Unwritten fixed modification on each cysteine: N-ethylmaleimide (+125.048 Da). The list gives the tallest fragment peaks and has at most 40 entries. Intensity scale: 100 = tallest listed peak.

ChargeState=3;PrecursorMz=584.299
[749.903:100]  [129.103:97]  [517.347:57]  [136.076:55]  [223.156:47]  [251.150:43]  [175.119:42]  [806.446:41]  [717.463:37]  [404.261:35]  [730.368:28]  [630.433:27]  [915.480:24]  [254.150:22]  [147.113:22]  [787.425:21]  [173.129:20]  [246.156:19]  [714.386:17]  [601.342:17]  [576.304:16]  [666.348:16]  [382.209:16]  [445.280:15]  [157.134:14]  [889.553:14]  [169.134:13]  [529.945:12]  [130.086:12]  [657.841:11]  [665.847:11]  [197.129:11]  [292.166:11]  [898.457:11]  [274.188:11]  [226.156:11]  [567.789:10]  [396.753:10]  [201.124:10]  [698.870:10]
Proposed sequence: YKEFM(+15.99)DGFSIITRK - 99%
Calculated monoisotopic mass: 1749.8760 Da
Matched intensity: 41%
Bond coverage: 8 of 13
From protein: Structural maintenance of chromosomes protein (glu, Q9U6I2)
Location: 1147-1160
Taxon: Drosophila melanogaster
Residues the ladder does not order: F4-F8, T12-R13
Assignments:
y1	147.113
y3	404.261
y4	517.347
y5	630.433
y6	717.463
y11(2+)	665.847
y12(2+)	730.368
y13(3+)	529.945
b2	292.166
y1-H2O	129.103
y1-NH3	130.086
immonium Y	136.076
y11(2+) isotope	666.348

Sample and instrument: This sample is of Drosophila melanogaster origin. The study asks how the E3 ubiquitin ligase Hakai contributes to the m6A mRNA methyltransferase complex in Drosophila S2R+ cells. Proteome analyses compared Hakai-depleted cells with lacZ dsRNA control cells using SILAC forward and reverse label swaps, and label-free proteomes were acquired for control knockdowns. Experimental condition: strain: S2R+; material: cells; genotype: control knockdown (lacZ dsRNA). Protease used: trypsin. Setup: Q Exactive Plus, HCD.